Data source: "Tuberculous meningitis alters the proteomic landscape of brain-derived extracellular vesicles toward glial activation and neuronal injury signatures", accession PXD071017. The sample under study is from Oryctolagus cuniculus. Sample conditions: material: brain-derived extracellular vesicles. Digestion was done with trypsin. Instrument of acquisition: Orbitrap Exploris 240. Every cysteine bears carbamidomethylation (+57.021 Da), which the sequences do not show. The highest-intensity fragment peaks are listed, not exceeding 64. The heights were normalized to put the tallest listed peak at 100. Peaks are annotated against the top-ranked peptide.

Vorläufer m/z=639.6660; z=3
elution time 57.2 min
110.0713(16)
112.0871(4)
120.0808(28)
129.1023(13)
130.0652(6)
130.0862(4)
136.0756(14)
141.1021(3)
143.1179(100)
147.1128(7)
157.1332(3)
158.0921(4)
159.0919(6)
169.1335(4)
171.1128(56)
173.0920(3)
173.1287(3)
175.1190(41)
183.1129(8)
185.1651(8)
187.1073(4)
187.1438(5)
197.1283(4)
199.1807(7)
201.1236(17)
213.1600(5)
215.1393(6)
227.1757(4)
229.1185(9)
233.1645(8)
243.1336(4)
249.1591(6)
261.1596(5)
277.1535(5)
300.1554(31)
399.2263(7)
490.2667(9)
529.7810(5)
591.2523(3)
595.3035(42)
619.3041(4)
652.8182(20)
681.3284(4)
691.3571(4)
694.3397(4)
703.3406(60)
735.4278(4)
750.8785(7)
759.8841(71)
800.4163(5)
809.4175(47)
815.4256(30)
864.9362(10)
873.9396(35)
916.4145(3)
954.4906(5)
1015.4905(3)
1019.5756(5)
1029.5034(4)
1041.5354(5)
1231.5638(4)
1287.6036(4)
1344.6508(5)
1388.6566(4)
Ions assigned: 175.1190 -> y1; 490.2667 -> y4; 619.3041 -> y5; 815.4256 -> y7; 529.7810 -> y9++; 595.3035 -> y10++; 652.8182 -> y11++; 703.3406 -> y12++; 759.8841 -> y13++; 809.4175 -> y14++; 873.9396 -> y15++; 171.1128 -> b2; 300.1554 -> b3; 399.2263 -> b4; 158.0921 -> y1-NH3; 1041.5354 -> y9-NH3; 1287.6036 -> y11-NH3; 1388.6566 -> y12-NH3; 694.3397 -> y12-H2O++; 750.8785 -> y13-H2O++; 800.4163 -> y14-H2O++; 864.9362 -> y15-H2O++; 143.1179 -> a2; 169.1335 -> internal PV-CO; 173.1287 -> internal LS-CO; 183.1129 -> internal LS-H2O; 185.1651 -> internal VL-CO; 187.1438 -> internal LT-CO; 197.1283 -> internal PV; 201.1236 -> internal LS; 213.1600 -> internal VL; 215.1393 -> internal LT; 229.1185 -> internal EV; 243.1336 -> internal LE; 112.0871 -> Imm-R-NH3
Peptide: GLEVLTDMSRPVELSDR
Estimated probability: 99%
Formula: C80H137N23O29S | Calculated monoisotopic mass: 1915.9673 Da | Precursor mass error: +4.6 ppm | Share of listed intensity explained: 78% | Backbone bonds with an ion: 11 of 16 | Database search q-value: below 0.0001 | Protein: T-complex protein 1 subunit delta (CCT4, A0A5F9C3D7) | Observed mass: 1915.976 Da | Residues whose order the peaks leave open: G1-L2, S9-R10, P11-V12, L14-D16